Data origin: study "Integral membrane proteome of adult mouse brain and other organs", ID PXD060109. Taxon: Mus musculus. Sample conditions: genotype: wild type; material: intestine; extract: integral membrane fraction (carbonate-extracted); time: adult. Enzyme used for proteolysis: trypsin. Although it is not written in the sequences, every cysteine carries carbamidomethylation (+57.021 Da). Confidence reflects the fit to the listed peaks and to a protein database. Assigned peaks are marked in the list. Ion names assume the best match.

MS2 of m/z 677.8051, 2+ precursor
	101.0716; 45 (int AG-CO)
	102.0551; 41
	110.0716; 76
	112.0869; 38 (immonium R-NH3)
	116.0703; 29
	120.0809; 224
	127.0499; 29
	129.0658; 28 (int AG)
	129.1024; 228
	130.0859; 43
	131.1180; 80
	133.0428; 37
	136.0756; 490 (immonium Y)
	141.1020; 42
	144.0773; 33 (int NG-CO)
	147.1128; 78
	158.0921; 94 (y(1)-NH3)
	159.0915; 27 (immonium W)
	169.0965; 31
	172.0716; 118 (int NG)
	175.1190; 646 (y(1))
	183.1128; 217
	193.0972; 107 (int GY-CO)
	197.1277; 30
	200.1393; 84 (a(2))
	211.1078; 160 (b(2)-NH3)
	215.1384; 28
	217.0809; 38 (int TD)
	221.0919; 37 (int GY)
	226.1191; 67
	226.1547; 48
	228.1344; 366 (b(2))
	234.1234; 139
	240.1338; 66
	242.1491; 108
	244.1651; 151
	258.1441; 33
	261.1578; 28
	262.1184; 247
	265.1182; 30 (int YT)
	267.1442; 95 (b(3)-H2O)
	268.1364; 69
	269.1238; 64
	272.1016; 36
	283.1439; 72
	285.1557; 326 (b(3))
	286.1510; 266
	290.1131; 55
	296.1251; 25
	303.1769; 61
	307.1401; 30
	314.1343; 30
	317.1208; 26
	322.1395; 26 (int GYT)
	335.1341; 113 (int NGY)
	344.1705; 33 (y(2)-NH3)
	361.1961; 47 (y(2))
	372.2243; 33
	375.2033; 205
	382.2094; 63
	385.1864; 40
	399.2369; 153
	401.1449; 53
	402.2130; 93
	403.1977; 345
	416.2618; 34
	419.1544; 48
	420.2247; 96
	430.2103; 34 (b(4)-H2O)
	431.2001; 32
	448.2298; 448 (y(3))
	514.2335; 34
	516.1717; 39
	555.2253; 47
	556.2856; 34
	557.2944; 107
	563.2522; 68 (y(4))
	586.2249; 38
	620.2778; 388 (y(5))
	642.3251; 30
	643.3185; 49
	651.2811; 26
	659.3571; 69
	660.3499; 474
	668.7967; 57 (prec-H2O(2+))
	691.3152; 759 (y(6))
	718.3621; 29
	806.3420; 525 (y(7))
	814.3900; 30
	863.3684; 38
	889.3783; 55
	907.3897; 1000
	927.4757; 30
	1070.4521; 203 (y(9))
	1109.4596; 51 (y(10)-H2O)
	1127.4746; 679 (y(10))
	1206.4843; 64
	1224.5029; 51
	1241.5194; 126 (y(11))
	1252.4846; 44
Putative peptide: LNGYTDAGDSWR
Assignment confidence: almost certain, 99%
Share of listed intensity explained: 50%
Backbone bonds with an ion: 10 of 11
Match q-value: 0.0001
Observed mass: 1353.596 Da
Stretches of unproven order: Y4-T5